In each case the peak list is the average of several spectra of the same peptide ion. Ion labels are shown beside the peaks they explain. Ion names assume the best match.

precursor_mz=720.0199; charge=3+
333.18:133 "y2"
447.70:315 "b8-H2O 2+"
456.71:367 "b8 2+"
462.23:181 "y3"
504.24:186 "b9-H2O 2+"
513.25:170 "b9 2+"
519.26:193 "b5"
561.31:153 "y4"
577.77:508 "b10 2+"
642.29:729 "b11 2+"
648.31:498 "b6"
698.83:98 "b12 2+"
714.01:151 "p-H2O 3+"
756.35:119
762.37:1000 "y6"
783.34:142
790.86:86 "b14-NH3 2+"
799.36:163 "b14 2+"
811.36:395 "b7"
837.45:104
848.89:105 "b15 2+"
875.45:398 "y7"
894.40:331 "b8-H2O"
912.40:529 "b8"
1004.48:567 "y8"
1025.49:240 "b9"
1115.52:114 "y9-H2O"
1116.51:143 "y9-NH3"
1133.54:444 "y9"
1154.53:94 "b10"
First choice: PQHGVEYTIEELNSVEWK
Conf.: 99%
Calculated monoisotopic mass: 2157.0378 Da
Explained intensity: 96%
Order taken from the database: P1-V5, N13-S14, W17-K18

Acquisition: Sample from Zea mays. Fragmentation type: CID.